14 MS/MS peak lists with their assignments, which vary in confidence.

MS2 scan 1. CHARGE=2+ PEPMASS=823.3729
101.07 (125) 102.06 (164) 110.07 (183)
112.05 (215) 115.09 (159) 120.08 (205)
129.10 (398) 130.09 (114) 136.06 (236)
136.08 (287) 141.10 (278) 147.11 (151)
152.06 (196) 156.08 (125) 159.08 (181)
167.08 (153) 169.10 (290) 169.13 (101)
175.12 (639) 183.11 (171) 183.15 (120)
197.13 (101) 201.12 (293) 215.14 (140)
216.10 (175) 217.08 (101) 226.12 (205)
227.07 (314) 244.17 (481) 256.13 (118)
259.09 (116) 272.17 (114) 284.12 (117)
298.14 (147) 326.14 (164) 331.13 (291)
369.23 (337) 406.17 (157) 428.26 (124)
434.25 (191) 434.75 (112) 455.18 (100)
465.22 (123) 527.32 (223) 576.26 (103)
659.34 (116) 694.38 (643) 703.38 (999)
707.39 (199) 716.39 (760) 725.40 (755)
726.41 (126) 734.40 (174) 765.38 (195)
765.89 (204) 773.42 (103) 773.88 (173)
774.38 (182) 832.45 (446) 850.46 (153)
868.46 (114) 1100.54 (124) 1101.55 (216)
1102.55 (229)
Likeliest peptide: QVSGS(+79.97)FQPHTQPPR
ID confidence: 0.65
Runners-up: QVS(+79.97)GSFQPHTQPPR, 0.20
Same sequence; the site is what is uncertain.
Protein: Cytokinesis inhibitor byr4 (NCU01584, V5IR46)
Explained peaks for the first candidate:
175.12	y1
832.45	y7
369.23	y3
120.08	imm(F)
110.07	imm(H)
774.38	precursor-H3PO4^2+
298.14	b3-NH3
101.07	a1
272.17	y2

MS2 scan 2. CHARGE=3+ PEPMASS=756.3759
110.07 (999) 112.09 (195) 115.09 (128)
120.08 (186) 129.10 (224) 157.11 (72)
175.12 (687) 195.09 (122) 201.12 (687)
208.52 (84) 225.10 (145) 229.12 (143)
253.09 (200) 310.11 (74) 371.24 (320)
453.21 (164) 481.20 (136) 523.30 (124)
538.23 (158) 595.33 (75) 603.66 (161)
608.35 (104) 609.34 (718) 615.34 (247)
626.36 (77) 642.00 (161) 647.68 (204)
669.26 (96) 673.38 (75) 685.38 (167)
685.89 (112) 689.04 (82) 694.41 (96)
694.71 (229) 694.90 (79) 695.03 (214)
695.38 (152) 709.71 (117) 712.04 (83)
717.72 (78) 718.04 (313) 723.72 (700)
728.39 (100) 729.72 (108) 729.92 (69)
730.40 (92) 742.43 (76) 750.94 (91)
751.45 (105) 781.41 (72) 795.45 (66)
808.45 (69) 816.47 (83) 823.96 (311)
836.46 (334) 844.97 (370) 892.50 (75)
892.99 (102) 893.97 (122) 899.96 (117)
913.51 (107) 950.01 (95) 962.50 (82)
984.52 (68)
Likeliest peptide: DIDHGMISVRPPS(+79.97)RPASPVR
ID confidence: 0.65
Runners-up: DIDHGMISVRPPSRPAS(+79.97)PVR, 0.30
Same sequence; the site is what is uncertain.
Protein: DUF8035 domain-containing protein (NCU00627, Q7SI25)
Explained peaks for the first candidate:
110.07	imm(H)
609.34	y6-NH3
723.72	precursor-H3PO4^3+
175.12	y1
201.12	a2
844.97	y16-H3PO4^2+
371.24	y3
253.09	internal-DH
112.09	imm(R-NH3)
453.21	a4
642.00	y17^3+
538.23	b5
225.10	internal-DH-CO
229.12	b2
481.20	b4
523.30	y10-H3PO4^2+
893.97	y16^2+
195.09	internal-HG
899.96	b17-H3PO4^2+
913.51	y17-H3PO4^2+
608.35	y6-H2O
694.41	y13-H3PO4^2+
669.26	b6
750.94	y14-H3PO4^2+
816.47	y15-H3PO4^2+
962.50	y17^2+
626.36	y6
310.11	internal-DHG
157.11	y1-H2O

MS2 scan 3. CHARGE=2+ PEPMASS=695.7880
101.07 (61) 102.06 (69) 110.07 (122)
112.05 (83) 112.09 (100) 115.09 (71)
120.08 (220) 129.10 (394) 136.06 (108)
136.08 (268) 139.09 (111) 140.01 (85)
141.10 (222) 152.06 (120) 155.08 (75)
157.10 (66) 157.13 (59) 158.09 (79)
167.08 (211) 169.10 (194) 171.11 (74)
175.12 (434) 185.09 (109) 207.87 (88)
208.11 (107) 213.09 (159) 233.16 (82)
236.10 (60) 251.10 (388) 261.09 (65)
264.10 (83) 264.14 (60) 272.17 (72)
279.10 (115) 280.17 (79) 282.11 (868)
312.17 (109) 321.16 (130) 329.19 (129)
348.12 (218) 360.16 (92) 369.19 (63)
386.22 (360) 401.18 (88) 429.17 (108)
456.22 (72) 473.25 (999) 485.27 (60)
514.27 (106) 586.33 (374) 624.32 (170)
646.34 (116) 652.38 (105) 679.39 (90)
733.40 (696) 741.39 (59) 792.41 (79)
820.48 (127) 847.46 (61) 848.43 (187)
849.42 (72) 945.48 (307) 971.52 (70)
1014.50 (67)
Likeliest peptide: DYS(+79.97)PDFISGPGR
ID confidence: 0.99
Modified residues: phosphorylation on S3 | Matched intensity: 53% | Protein: Uncharacterized protein (NCU06773, Q1K8Z6)
Explained peaks:
473.25	y5
733.40	y7
175.12	y1
251.10	a2
586.33	y6
386.22	y4
945.48	y9
136.08	imm(Y)
120.08	imm(F)
348.12	b3-H3PO4
848.43	y8
213.09	internal-PD
329.19	y3
279.10	b2
185.09	internal-PD-CO
312.17	y3-NH3
112.09	imm(R-NH3)
360.16	internal-PDF
158.09	y1-NH3
155.08	internal-GP
456.22	y5-NH3
1014.50	y10-H3PO4
261.09	b2-H2O
369.19	y4-NH3

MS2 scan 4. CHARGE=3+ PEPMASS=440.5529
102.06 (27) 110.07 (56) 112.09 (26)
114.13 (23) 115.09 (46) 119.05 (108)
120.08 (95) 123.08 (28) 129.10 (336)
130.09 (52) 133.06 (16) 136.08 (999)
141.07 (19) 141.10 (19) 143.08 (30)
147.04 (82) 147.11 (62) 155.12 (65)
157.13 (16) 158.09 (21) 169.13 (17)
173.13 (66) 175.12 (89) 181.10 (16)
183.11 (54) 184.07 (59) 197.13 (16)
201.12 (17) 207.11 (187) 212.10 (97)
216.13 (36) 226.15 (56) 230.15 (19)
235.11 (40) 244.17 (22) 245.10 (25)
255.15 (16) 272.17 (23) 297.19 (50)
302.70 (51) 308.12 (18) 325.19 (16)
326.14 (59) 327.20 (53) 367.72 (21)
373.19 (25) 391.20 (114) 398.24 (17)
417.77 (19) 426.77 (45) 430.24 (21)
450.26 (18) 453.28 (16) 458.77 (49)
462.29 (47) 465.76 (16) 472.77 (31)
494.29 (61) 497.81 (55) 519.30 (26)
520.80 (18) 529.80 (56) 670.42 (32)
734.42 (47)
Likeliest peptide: YAAS(+79.97)ISKKPM(+15.99)K
ID confidence: 0.98
Modified residues: phosphorylation on S4 and oxidation on M10 | Matched intensity: 63% | Protein: 5-methyltetrahydropteroyltriglutamate--homocysteine S-methyltransferase (met-8, Q1K5P6)
Explained peaks:
136.08	imm(Y)
129.10	y1-H2O
207.11	a2
391.20	y3
173.13	internal-IS-CO
147.11	y1
494.29	y9-H3PO4^2+
226.15	internal-KP
529.80	y10-H3PO4^2+
183.11	internal-IS-H2O
327.20	y3-CH4SO
130.09	y1-NH3
458.77	y8-H3PO4^2+
734.42	y6
115.09	internal-AA-CO
235.11	b2
216.13	internal-SK
670.42	y6-CH4SO
143.08	internal-AA
519.30	y4
373.19	y3-H2O
245.10	internal-PM(+15.99)
367.72	y6^2+
230.15	y2-CH4SO
201.12	internal-IS

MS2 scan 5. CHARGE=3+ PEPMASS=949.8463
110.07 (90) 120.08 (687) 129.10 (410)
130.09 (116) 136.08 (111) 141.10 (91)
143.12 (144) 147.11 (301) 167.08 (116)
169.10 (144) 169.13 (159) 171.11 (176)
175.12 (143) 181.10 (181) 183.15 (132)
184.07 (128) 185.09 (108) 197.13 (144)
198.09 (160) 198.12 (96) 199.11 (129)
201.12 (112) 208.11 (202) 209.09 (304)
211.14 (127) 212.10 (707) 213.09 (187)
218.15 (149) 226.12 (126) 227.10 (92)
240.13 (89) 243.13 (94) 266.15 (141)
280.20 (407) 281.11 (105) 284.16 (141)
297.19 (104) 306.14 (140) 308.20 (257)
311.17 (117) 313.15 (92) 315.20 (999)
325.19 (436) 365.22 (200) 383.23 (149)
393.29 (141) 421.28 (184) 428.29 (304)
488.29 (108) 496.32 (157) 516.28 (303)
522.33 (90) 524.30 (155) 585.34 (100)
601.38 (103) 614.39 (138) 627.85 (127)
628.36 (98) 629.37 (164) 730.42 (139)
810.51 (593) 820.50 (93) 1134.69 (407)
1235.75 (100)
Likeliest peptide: QPPPLITS(+79.97)LQSAGLETPNLPVSVLPAK
ID confidence: 0.50
Runners-up: QPPPLITSLQS(+79.97)AGLETPNLPVSVLPAK, 0.20; QPPPLIT(+79.97)SLQSAGLETPNLPVSVLPAK, 0.15
Same sequence; the site is what is uncertain.
Protein: Uncharacterized protein (NCU07192, Q1K5V2)
Explained peaks for the first candidate:
315.20	y3
810.51	y8
325.19	internal-PNL
129.10	y1-H2O
1134.69	y11
209.09	b2-NH3
428.29	y4
516.28	b5-NH3
147.11	y1
308.20	internal-PPL
208.11	b2-H2O
421.28	internal-PPLI
629.37	b6-NH3
496.32	internal-PVSVL
218.15	y2
383.23	internal-PVSV
266.15	internal-PVS-H2O
284.16	internal-PVS
306.14	b3-NH3
730.42	b7-NH3
614.39	y6
226.12	b2
130.09	y1-NH3
201.12	y2-NH3
297.19	y3-H2O
1235.75	y12
198.12	a2
313.15	internal-TPN
522.33	internal-PPLIT

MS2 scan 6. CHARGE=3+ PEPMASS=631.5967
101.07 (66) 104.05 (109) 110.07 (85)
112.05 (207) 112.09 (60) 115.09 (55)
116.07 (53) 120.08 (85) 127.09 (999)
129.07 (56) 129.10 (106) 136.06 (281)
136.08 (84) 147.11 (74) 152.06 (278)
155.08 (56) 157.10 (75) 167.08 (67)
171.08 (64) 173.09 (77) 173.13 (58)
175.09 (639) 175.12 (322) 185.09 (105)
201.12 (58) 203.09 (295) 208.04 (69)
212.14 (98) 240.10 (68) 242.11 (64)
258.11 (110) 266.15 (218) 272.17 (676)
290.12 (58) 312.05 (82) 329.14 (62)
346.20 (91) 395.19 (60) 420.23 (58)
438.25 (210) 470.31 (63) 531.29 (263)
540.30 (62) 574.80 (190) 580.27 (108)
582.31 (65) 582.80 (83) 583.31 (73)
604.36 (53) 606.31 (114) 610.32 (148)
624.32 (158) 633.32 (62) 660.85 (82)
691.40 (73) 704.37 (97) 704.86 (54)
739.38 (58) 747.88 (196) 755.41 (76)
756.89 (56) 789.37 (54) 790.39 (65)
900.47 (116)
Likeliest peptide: AMSSTASPFGS(+79.97)PRPS(+79.97)PR
ID confidence: 0.80
Runners-up: AMSSTAS(+79.97)PFGSPRPS(+79.97)PR, 0.05
Same sequence; the site is what is uncertain.
Protein: CCCH zinc finger and SMR domain-containing protein (NCU07418, Q7S1F5)
Explained peaks for the first candidate:
272.17	y2
175.09	a2
175.12	y1
203.09	b2
438.25	y4-H3PO4
104.05	imm(M)
580.27	y10-H3PO4^2+
346.20	y6-H3PO4^2+
120.08	imm(F)
691.40	y6-H3PO4
395.19	y6^2+
112.09	imm(R-NH3)
290.12	b3
789.37	y6

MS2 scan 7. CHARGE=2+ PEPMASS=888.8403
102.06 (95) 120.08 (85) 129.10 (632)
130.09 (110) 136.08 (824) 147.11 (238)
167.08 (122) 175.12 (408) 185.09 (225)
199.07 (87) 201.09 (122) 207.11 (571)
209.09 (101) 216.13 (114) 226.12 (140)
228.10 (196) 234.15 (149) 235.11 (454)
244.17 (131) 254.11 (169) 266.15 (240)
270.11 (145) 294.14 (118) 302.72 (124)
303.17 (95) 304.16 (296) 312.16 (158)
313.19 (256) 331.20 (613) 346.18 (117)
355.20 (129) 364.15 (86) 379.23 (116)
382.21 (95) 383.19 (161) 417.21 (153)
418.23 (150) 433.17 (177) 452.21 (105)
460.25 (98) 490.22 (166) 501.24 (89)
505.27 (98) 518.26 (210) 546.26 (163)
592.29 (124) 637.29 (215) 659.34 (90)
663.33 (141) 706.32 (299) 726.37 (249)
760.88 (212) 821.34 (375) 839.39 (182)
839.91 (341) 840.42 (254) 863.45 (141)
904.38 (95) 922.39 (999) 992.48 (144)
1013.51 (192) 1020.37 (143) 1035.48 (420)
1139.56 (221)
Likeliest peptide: YAES(+79.97)LITDS(+79.97)FGEER
ID confidence: 0.99
Modified residues: phosphorylation on S4 and phosphorylation on S9 | Matched intensity: 42% | Protein: Protein phosphatase 2c (NCU03495, Q1K4P5)
Explained peaks:
922.39	y8-H3PO4
136.08	imm(Y)
207.11	a2
235.11	b2
1035.48	y9-H3PO4
175.12	y1
821.34	y7-H3PO4
706.32	y6-H3PO4
304.16	y2
637.29	y5
490.22	y4
546.26	b5-H3PO4
1020.37	y8
201.09	internal-AE
102.06	imm(E)
659.34	b6-H3PO4
364.15	b3
120.08	imm(F)

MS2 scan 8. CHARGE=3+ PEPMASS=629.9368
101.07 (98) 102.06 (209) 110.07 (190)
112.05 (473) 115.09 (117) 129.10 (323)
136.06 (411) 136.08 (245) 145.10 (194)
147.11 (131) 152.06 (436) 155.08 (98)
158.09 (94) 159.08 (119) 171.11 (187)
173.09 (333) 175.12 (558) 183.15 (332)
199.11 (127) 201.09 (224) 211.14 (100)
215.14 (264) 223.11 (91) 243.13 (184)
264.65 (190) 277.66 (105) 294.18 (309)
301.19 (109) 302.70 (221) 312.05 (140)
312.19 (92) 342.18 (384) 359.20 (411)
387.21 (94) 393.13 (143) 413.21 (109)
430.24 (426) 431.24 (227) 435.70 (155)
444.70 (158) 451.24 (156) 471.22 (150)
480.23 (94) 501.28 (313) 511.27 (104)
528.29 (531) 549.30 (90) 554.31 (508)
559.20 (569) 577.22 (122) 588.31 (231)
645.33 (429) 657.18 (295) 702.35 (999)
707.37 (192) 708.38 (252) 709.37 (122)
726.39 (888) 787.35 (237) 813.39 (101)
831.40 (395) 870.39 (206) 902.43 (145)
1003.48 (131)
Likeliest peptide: S(+79.97)RS(+79.97)PSPLTAEGGSAAPSR
ID confidence: 0.80
Runners-up: SRS(+79.97)PS(+79.97)PLTAEGGSAAPSR, 0.15
Same sequence; the site is what is uncertain.
Protein: Na(+)/H(+) antiporter 2 (NCU00430, Q7RXS9)
Explained peaks for the first candidate:
702.35	y8
175.12	y1
645.33	y7
430.24	y4
359.20	y3
831.40	y9
342.18	y3-NH3
501.28	y5
294.18	internal-PLT-H2O
657.18	b5-H2O
787.35	b7-H3PO4
588.31	y6
102.06	imm(E)
444.70	b8-H3PO4^2+
902.43	y10
393.13	b3-H3PO4
1003.48	y11
577.22	b5-H3PO4
413.21	y4-NH3
813.39	y9-H2O
480.23	b9-H3PO4^2+
158.09	y1-NH3
312.19	internal-PLT

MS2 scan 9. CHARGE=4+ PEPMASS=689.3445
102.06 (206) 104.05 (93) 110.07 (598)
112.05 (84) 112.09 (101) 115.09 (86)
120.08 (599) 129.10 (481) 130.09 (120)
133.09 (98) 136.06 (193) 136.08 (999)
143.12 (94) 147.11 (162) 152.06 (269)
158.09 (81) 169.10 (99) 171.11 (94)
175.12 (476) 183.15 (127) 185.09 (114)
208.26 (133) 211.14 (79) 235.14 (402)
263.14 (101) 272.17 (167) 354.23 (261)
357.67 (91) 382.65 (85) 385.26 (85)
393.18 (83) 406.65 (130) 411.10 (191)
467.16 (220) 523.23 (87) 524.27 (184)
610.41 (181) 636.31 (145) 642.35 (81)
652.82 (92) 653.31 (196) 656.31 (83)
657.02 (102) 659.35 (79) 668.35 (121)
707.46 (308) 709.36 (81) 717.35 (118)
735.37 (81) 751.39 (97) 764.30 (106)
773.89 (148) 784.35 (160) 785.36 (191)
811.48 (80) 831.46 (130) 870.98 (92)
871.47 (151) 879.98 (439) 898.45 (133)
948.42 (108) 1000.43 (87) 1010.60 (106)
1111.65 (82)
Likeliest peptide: YVS(+79.97)GTSHALPPTNTHTTTTPPKLPR
ID confidence: 0.50
Runners-up: YVSGTS(+79.97)HALPPTNTHTTTTPPKLPR, 0.30; YVSGT(+79.97)SHALPPTNTHTTTTPPKLPR, 0.15
Same sequence; the site is what is uncertain.
Protein: Uncharacterized protein (NCU09693, V5IL77)
Explained peaks for the first candidate:
136.08	imm(Y)
110.07	imm(H)
175.12	y1
879.98	y16^2+
235.14	a2
707.46	y6
354.23	y6^2+
785.36	b8-H3PO4
610.41	y5
272.17	y2
871.47	y16-NH3^2+
898.45	b9-H3PO4
406.65	b7^2+
831.46	y15^2+
183.15	internal-LP-CO
1010.60	y9
263.14	b2
112.09	imm(R-NH3)
870.98	y16-H2O^2+
357.67	b7-H3PO4^2+
385.26	y3
393.18	b8-H3PO4^2+
1111.65	y10
158.09	y1-NH3
211.14	internal-LP

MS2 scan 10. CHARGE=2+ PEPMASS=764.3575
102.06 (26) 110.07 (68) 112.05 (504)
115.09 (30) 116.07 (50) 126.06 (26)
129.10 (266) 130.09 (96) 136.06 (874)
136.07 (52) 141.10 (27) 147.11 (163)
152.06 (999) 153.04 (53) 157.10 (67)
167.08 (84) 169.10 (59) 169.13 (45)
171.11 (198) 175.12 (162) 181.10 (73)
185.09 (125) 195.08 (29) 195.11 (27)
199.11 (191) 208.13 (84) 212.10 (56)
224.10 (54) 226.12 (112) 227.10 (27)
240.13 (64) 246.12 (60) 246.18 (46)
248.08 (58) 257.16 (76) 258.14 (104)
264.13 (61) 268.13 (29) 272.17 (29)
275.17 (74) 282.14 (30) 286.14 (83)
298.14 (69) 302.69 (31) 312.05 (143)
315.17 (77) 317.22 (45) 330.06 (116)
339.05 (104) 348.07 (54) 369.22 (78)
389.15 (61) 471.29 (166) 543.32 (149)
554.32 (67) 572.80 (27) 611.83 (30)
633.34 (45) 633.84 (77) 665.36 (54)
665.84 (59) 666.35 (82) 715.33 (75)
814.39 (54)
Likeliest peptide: TPSPTTYQT(+79.97)PVQK
ID confidence: 0.90
Runners-up: TPSPTT(+79.97)YQTPVQK, 0.05
Same sequence; the site is what is uncertain.
Modified residues: phosphorylation on T9 | Matched intensity: 23% | Protein: Coronin (crn, Q7RXM4)
Explained peaks for the first candidate:
129.10	y1-H2O
171.11	a2
199.11	b2
471.29	y4
147.11	y1
258.14	a3
130.09	y1-NH3
286.14	b3
257.16	y2-H2O
275.17	y2
181.10	b2-H2O
136.07	imm(Y)
268.13	b3-H2O
572.80	y10-H3PO4^2+

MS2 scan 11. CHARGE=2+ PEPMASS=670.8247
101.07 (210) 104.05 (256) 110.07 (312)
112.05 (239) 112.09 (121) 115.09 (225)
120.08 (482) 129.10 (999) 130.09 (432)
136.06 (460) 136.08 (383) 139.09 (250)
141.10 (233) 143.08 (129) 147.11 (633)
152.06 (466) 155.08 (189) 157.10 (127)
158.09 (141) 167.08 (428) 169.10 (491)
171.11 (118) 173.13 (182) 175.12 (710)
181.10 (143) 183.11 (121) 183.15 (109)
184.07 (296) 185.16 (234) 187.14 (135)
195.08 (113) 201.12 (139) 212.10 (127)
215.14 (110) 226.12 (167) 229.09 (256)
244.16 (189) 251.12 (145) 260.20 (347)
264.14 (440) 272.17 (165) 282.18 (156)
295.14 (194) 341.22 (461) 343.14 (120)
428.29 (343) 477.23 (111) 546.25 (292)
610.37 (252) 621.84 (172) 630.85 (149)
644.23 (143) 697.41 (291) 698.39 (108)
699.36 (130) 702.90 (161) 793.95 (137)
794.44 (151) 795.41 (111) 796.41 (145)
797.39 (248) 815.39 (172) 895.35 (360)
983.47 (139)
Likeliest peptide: (+42.01)-MFRS(+79.97)PATPALK
ID confidence: 0.95
Modified residues: acetylation on the N-terminus and phosphorylation on S4 | Matched intensity: 32% | Protein: Serine/threonine-protein kinase psk1 (stk-11, V5IPI0)
Explained peaks:
129.10	y1-H2O
147.11	y1
120.08	imm(F)
130.09	y1-NH3
895.35	b7-H2O
260.20	y2
428.29	y4
546.25	b4-H3PO4
104.05	imm(M)
621.84	precursor-H3PO4^2+
815.39	b7-H3PO4
282.18	internal-PAL
644.23	b4
983.47	b9-H3PO4
112.09	imm(R-NH3)
477.23	b3

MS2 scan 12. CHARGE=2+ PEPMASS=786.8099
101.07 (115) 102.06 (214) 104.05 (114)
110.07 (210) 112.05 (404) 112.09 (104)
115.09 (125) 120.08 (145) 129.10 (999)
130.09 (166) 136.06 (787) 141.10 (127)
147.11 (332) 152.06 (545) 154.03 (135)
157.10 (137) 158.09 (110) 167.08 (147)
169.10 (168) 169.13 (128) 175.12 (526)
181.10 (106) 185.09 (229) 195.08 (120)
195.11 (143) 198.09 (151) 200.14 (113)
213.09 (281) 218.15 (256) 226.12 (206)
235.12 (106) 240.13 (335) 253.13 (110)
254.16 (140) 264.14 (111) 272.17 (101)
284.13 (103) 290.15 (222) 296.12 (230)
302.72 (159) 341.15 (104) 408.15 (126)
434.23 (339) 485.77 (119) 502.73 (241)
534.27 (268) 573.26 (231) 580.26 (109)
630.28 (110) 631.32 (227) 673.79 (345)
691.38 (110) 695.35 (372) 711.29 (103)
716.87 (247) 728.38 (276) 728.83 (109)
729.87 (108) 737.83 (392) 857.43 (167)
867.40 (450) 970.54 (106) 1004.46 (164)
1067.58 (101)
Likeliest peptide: AGSEGS(+79.97)HGDGAFSTGR
ID confidence: 0.75
Runners-up: AGS(+79.97)EGSHGDGAFSTGR, 0.15
Same sequence; the site is what is uncertain.
Protein: Uncharacterized protein (NCU07503, Q7SG39)
Explained peaks for the first candidate:
175.12	y1
867.40	y9
695.35	y7
673.79	y14-H3PO4^2+
502.73	y10^2+
102.06	imm(E)
110.07	imm(H)
1004.46	y10
198.09	b3-H2O
120.08	imm(F)
101.07	a2
158.09	y1-NH3
630.28	y13-H3PO4^2+
112.09	imm(R-NH3)

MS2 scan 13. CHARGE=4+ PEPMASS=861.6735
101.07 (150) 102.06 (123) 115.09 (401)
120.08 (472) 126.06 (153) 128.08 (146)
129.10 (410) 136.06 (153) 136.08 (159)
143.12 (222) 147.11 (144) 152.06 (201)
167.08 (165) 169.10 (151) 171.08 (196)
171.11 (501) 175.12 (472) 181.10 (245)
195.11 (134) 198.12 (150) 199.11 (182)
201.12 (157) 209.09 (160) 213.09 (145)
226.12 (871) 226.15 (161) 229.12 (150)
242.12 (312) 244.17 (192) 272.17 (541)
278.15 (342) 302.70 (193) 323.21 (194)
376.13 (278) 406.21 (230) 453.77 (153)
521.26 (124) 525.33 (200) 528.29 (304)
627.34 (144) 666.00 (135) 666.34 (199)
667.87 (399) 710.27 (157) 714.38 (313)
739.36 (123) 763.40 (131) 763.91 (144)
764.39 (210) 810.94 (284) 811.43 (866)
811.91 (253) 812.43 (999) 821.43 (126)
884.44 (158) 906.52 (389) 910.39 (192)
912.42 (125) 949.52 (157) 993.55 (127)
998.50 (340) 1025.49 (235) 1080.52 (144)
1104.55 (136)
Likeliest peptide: LPDVGQETNAPTPQPPT(+79.97)PPKPTTTSPPPSQASK
ID confidence: 0.55
Explained peaks:
811.43	y8
129.10	y1-H2O
998.50	y19^2+
714.38	y7
810.94	y16^2+
1025.49	b10
406.21	y8^2+
666.34	y19^3+ isotope
949.52	y19-H3PO4^2+
101.07	imm(Q)
147.11	y1
1104.55	b11-H2O
666.00	y19^3+
739.36	b7
102.06	imm(E)

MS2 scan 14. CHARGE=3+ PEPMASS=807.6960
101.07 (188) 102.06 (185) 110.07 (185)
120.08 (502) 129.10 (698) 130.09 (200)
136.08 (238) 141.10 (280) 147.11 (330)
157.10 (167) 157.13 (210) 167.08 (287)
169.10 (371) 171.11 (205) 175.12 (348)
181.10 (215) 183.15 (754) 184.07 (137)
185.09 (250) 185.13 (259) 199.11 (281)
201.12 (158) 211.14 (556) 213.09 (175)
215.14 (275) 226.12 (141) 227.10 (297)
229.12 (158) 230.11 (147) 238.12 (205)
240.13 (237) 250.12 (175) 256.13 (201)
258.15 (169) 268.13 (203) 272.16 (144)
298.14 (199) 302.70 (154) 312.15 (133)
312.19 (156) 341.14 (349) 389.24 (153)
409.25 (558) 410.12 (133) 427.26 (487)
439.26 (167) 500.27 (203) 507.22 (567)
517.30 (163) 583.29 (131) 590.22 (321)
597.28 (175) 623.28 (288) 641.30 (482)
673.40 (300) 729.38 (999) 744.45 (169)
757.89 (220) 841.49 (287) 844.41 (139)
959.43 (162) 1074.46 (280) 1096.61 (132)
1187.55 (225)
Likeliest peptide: LDT(+79.97)PTMPSTPLLDDDPDQLEK
ID confidence: 0.85
Runners-up: LDTPTMPST(+79.97)PLLDDDPDQLEK, 0.05
Same sequence; the site is what is uncertain.
Modified residues: phosphorylation on T3 | Matched intensity: 36% | Protein: Protein transporter sec72 (NCU07658, Q7SAX4)
Explained peaks for the first candidate:
729.38	y6
129.10	y1-H2O
641.30	b6-H3PO4
341.14	internal-PDQ
147.11	y1
590.22	b5-H2O
1074.46	y9
1187.55	y10
500.27	y4-NH3
130.09	y1-NH3
101.07	imm(Q)
102.06	imm(E)
258.15	y2-H2O
439.26	internal-PLLD
517.30	y4
959.43	y8
201.12	a2
229.12	b2
312.19	internal-TPL
389.24	y3
844.41	y7
410.12	b3
312.15	b3-H3PO4

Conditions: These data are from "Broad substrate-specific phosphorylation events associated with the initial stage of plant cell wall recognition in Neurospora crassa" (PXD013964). The sample originates from Neurospora crassa. Cleavage enzyme: trypsin. Which instrument? Q Exactive.